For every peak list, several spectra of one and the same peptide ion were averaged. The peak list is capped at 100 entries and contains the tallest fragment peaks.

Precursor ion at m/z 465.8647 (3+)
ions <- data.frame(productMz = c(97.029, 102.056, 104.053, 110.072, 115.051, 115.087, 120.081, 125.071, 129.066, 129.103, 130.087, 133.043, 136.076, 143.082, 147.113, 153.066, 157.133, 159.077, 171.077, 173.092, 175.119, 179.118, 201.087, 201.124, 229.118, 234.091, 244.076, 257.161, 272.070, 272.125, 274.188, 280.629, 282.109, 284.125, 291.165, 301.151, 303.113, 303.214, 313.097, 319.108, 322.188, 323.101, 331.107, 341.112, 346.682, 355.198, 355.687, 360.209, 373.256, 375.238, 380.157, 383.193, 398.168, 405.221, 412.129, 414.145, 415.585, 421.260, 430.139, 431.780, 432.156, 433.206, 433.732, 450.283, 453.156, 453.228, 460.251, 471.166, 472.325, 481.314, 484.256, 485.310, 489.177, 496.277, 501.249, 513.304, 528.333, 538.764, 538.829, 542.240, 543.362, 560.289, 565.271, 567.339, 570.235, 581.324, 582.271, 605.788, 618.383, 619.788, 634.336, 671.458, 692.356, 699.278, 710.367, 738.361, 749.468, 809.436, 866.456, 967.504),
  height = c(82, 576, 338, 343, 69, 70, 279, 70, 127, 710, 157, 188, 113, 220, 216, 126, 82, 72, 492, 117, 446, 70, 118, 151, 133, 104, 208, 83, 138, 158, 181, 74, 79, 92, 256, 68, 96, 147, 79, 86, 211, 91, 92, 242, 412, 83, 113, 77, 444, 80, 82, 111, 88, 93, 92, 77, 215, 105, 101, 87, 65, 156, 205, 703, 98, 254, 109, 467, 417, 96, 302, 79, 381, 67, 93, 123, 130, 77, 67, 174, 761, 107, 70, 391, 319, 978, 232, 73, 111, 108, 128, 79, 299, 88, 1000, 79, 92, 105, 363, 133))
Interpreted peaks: {"E immonium": 102.056, "M immonium": 104.053, "F immonium": 120.081, "y1-H2O": 129.103, "y1-NH3": 130.087, "C(cam) immonium": 133.043, "y1": 147.113, "b2-H3PO4": 171.077, "y4^2+": 291.165, "y2": 303.214, "internal C[Carbamidomethyl]TG": 319.108, "b3-H3PO4": 331.107, "y5-H2O^2+": 346.682, "y5^2+": 355.687, "y6^2+": 405.221, "b4-H3PO4": 432.156, "p-H3PO4^3+": 433.206, "y7^2+": 433.732, "y3": 450.283, "y8^2+": 484.256, "b5-H3PO4": 489.177, "y4": 581.324, "y10-H2O^2+": 605.788, "y5-H2O": 692.356, "y5": 710.367, "y6": 809.436, "y7": 866.456, "y8": 967.504}
ID: S[Phospho]TC[Carbamidomethyl]TGVEMFRK
Match confidence: likely
Close rivals: ST[Phospho]C[Carbamidomethyl]TGVEMFRK [unlikely]

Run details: Sampled organism(s): Escherichia coli. MS2 fragmentation method: HCD.